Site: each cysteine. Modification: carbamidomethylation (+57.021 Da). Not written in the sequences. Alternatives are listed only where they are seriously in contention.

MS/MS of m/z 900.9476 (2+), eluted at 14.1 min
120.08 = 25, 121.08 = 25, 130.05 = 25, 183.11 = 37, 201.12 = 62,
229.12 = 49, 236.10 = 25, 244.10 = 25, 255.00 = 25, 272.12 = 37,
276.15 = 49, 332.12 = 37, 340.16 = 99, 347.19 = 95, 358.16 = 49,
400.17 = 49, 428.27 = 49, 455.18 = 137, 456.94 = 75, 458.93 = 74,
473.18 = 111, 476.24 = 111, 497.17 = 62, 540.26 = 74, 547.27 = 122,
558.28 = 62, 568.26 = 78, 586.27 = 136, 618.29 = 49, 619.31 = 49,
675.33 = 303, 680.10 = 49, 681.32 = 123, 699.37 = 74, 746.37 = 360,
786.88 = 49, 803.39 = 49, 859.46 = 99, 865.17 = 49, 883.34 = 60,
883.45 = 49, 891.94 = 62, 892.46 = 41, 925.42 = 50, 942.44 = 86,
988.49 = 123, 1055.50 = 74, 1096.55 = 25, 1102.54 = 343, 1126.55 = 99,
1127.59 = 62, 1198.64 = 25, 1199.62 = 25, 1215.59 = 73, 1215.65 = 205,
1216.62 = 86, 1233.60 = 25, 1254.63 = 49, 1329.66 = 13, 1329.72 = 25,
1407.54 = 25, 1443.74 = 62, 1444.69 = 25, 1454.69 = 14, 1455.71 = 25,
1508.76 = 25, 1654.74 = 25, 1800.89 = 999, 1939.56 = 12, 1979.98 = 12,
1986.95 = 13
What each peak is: 276.15 -> y2 | 347.19 -> y3 | 476.24 -> y4 | 547.27 -> y5 | 675.33 -> y7 | 746.37 -> y8 | 859.46 -> y9 | 988.49 -> y10 | 1102.54 -> y11 | 1443.74 -> y14 | 786.88 -> y15^2 | 229.12 -> b2 | 358.16 -> b3 | 473.18 -> b4 | 586.27 -> b5 | 699.37 -> b6 | 942.44 -> b8 | 1126.55 -> b10 | 1254.63 -> b12 | 1454.69 -> b14 | 455.18 -> b4-18 | 568.26 -> b5-18 | 925.42 -> b8-17 | 558.28 -> a5 | 891.94 -> p-18^2
Assignment: EVEDLINELAGAAEAEK
Match probability: 0.99
Mass error: +1.0 ppm
Bond coverage: 13 of 16
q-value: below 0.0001

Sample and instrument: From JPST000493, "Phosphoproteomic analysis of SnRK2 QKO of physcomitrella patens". The study looks for phosphoproteins that act downstream of SnRK2 protein kinases in abscisic acid (ABA) signalling in the moss Physcomitrella patens. Phosphoproteomes of a SnRK2 quadruple knockout mutant were measured by label-free LC-MS/MS, presumably alongside wild type. Conditions of this sample: organism: Physcomitrella patens. Proteins were digested with trypsin. Instrument used: TripleTOF 5600.